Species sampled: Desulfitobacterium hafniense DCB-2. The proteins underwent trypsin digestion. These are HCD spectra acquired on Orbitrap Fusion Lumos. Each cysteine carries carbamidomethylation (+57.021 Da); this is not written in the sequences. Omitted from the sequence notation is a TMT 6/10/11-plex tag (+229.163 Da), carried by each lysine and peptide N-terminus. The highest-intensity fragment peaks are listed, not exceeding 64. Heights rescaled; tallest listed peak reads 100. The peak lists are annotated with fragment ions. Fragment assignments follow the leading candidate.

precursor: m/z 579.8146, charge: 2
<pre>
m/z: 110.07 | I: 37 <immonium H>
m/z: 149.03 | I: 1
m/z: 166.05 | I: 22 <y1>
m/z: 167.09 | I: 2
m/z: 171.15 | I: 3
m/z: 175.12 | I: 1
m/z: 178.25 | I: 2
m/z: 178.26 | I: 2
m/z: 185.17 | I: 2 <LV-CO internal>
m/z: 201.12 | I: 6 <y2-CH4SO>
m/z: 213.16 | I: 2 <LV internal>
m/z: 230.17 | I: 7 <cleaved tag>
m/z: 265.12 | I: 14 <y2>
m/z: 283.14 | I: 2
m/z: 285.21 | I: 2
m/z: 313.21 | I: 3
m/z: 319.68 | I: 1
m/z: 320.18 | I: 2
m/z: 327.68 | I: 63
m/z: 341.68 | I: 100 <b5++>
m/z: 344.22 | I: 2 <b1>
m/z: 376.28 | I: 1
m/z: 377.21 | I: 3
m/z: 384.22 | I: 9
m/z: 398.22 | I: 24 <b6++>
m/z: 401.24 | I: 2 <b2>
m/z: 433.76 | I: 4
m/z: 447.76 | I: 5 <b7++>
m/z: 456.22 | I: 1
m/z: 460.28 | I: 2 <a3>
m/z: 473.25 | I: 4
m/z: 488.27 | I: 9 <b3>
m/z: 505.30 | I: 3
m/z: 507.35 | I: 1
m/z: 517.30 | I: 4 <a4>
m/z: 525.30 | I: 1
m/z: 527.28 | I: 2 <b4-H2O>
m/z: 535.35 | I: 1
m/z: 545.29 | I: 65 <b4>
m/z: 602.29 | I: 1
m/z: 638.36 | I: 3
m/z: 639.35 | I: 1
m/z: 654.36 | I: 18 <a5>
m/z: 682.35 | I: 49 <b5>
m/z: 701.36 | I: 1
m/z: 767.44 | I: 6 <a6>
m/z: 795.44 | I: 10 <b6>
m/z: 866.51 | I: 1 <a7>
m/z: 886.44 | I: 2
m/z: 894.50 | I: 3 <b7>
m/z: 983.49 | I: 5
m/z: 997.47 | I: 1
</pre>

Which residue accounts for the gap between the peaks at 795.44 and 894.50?
The observed gap, 99.06, agrees with the residue mass of valine (V), 99.07.

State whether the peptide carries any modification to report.
Affirmative: oxidation on M9.

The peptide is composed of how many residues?
Length: 9 residues.

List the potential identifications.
{"NGSGHLVVM[Oxidation]": "near certain"}

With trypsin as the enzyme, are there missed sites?
There are none.